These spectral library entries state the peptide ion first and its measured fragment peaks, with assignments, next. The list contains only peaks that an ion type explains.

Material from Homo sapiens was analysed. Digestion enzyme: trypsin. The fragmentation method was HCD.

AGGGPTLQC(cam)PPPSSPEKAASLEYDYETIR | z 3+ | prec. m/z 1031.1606
[175.118 0.10] <y1>
[243.107 0.08] <b4>
[355.195 0.08] <internal PEK>
[389.248 0.08] <y3>
[423.196 0.20] <b6-H2O>
[440.248 0.10] <internal PTLQ>
[441.206 0.11] <b6>
[466.226 0.11] <internal PPPSS>
[526.296 0.15] <a7>
[536.280 0.32] <b7-H2O>
[554.292 0.12] <b7>
[681.354 0.33] <y5>
[796.378 0.09] <y6>
[824.370 0.08] <b9-H2O>
[842.381 0.09] <b9>
[892.930 0.08] <y15 2+>
[959.442 0.17] <y7>
[1028.492 0.20] <y18 2+>
[1077.018 0.67] <y19 2+>
[1088.482 0.15] <y8>
[1125.544 1.00] <y20 2+>
[1197.047 0.09] <b24-H2O 2+>
[1201.566 0.14] <y9>
[1205.558 0.21] <y21 2+>
[1261.072 0.18] <y22-NH3 2+>
[1270.583 0.09] <y10-H2O>
[1288.595 0.30] <y10>
[1359.633 0.31] <y11>
[1430.676 0.20] <y12>
[1558.765 0.10] <y13>
[1784.853 0.15] <y15>
Confidence: 0.99

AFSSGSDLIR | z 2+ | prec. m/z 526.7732
[120.081 0.48] <immonium F>
[175.119 0.08] <y1>
[191.118 0.54] <a2>
[219.113 0.16] <b2>
[235.108 0.02] <internal FS>
[260.088 0.01] <internal GSD>
[288.133 0.01] <b3-H2O>
[306.145 0.02] <b3>
[365.197 0.02] <y7-H2O 2+>
[401.287 0.11] <y3>
[408.712 0.03] <y8-H2O 2+>
[482.250 0.02] <y9-H2O 2+>
[516.314 0.02] <y4>
[603.346 0.08] <y5>
[660.368 0.24] <y6>
[729.385 0.02] <y7-H2O>
[747.400 0.31] <y7>
[816.426 0.07] <y8-H2O>
[817.401 0.02] <y8-NH3>
[834.431 1.00] <y8>
Confidence: 0.99

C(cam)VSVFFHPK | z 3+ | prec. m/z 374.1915
[110.071 0.42] <immonium H>
[120.081 1.00] <immonium F>
[129.102 0.22] <y1-H2O>
[130.086 0.10] <y1-NH3>
[133.043 0.25] <a1>
[147.112 0.21] <y1>
[159.112 0.81] <internal VS-CO>
[169.097 0.05] <internal VS-H2O>
[187.108 0.16] <internal VS>
[226.154 0.09] <y2-H2O>
[232.111 0.66] <a2>
[235.118 0.10] <internal HP>
[244.165 0.41] <y2>
[260.106 0.11] <b2>
[285.134 0.19] <internal FH>
[329.127 0.17] <b3-H2O>
[338.183 0.05] <y5 2+>
[347.137 0.09] <b3>
[363.212 0.06] <y3-H2O>
[381.223 0.13] <y3>
[428.195 0.08] <b4-H2O>
[432.202 0.30] <internal FFH>
[528.291 0.15] <y4>
[675.360 0.35] <y5>
Confidence: 0.99

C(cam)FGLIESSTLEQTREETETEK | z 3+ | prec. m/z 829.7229
[120.081 0.09] <immonium F>
[129.102 0.11] <y1-H2O>
[130.086 0.07] <y1-NH3>
[133.043 0.18] <a1>
[147.113 0.14] <y1>
[243.134 0.06] <internal IE>
[258.145 0.07] <y2-H2O>
[276.155 0.08] <y2>
[280.111 0.85] <a2>
[308.106 0.30] <b2>
[365.127 1.00] <b3>
[377.203 0.16] <y3>
[450.217 0.21] <a4>
[478.211 0.25] <b4>
[506.246 0.04] <y4>
[607.294 0.08] <y5>
[797.384 0.07] <y13 2+>
[823.724 0.05] <p-H2O 3+>
[840.897 0.11] <y14 2+>
[875.405 0.04] <y15-H2O 2+>
[884.414 0.32] <y15 2+>
[939.931 0.13] <y16-H2O 2+>
[948.935 0.61] <y16 2+>
[996.475 0.06] <y17-H2O 2+>
[1005.478 0.70] <y17 2+>
[1062.021 0.11] <y18 2+>
[1081.526 0.06] <y19-H2O 2+>
[1090.531 0.52] <y19 2+>
[1164.068 0.04] <y20 2+>
[1379.633 0.07] <y11>
Confidence: 0.99

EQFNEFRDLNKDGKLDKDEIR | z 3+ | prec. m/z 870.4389
[175.120 0.14] <y1>
[240.099 0.14] <b2-H2O>
[258.109 0.15] <b2>
[288.204 0.57] <y2>
[417.247 0.28] <y3>
[532.276 0.09] <y4>
[537.303 0.46] <y9 2+>
[594.817 0.14] <y10 2+>
[658.866 0.10] <y11 2+>
[660.373 0.39] <y5>
[768.860 0.27] <b12 2+>
[772.427 0.19] <y13 2+>
[775.397 0.31] <y6>
[827.427 0.14] <y20 3+>
[852.911 0.10] <b14-NH3 2+>
[861.420 0.20] <b14 2+>
[864.437 1.00] <p-H2O 3+>
[888.480 0.41] <y7>
[975.472 0.22] <b16 2+>
[1073.601 0.32] <y9>
[1088.522 0.09] <b18-NH3 2+>
[1097.034 0.16] <b18 2+>
[1103.071 0.10] <y18 2+>
[1152.549 0.09] <b19-H2O 2+>
[1161.560 0.33] <b19 2+>
[1176.605 0.20] <y19 2+>
[1177.104 0.36] <y19 2+ isotope>
[1188.627 0.17] <y10>
[1536.713 0.16] <b12>
Confidence: 0.99